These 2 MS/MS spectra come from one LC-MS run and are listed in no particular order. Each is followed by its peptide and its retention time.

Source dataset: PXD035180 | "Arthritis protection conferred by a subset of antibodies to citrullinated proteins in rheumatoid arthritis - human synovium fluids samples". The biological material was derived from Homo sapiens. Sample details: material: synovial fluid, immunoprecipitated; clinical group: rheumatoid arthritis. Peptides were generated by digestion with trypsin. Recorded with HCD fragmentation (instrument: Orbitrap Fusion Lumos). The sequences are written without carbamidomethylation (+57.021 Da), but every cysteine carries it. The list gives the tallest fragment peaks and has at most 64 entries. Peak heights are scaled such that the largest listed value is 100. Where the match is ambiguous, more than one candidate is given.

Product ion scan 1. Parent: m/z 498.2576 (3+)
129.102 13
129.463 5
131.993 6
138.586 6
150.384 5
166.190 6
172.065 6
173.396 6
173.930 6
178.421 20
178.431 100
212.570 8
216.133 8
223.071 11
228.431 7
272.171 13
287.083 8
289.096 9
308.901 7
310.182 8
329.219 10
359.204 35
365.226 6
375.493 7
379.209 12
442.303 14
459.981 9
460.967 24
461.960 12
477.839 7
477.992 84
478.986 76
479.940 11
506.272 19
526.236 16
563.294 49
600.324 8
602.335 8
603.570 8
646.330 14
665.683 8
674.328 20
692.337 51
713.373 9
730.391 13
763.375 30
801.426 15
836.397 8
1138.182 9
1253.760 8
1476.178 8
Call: SKLICQAT(fo)GFSPR
Reliability: 90%
Ions assigned:
mz,ion
216.133,b2
272.171,y2
329.219,b3
359.204,y3
442.303,b4
506.272,y4
526.236,y9 2+
563.294,y5
602.335,b5
674.328,y6-H2O
692.337,y6
730.391,b6
763.375,y7
801.426,b7
RT (min): 42.3

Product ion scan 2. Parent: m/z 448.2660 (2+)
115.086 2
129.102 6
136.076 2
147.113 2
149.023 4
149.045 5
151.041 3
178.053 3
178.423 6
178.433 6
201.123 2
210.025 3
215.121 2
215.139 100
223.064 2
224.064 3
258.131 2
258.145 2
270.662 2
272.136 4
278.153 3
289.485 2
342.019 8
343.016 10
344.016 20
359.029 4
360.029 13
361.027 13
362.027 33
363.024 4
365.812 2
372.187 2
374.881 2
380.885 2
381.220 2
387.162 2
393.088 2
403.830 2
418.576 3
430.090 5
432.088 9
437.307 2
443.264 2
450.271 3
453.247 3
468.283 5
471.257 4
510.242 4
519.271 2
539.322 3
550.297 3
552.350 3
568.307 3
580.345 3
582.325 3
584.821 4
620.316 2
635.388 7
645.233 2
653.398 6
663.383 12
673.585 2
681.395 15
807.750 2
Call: EKNVPLPV
Reliability: 95%
Ions assigned:
mz,ion
215.139,y2
258.145,b2
372.187,b3
443.264,a4
453.247,b4-H2O
471.257,b4
550.297,b5-H2O
568.307,b5
653.398,a6
663.383,b6-H2O
681.395,b6
RT (min): 46.7